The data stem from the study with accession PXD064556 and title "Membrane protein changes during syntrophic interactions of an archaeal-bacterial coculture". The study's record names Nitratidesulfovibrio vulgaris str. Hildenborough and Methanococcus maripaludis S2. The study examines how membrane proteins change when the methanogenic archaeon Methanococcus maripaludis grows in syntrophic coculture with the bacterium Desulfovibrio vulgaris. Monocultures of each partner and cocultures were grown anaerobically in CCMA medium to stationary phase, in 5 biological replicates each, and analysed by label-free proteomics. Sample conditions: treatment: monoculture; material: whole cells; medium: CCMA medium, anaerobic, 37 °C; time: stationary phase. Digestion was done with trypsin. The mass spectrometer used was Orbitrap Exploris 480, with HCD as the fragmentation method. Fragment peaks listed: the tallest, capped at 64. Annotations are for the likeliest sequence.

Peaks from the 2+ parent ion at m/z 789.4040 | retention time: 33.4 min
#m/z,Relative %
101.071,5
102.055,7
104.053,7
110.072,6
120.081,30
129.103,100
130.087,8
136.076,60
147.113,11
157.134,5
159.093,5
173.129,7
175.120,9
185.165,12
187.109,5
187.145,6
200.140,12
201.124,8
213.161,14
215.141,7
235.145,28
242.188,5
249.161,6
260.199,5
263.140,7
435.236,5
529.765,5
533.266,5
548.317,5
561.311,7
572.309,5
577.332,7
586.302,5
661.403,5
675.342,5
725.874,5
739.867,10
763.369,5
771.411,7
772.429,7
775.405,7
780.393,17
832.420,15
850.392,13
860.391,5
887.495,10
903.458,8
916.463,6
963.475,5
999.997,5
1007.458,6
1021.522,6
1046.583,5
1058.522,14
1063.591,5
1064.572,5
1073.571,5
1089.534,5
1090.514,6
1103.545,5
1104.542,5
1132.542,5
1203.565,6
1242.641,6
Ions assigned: 102.055 is Imm-E | 120.081 is Imm-F | 129.103 is y1-H2O | 130.087 is y1-NH3 | 147.113 is y1 | 215.141 is a2 | 577.332 is y5 | 675.342 is b6 | 771.411 is y7-H2O | 780.393 is parent-H2O^2+ | 903.458 is y8 | 1073.571 is y10
Peptide: LEDFGINPDPSFVK (highly likely)
Mods: none
Theoretical neutral mass: 1576.7773 Da
Mass error: +10.2 ppm
Matched intensity: 33%
Cleavages seen: 4 of 13
Species: Methanococcus maripaludis
Precursor neutral mass: 1576.793 Da
Another precursor seems to contribute: AAEDKFGLPEIAYISTESKQGN [z=3] - 533.266 is y5 | 832.420 is b8 | 850.392 is y8 | 963.475 is y9 | 1058.522 is b10 | 1242.641 is b12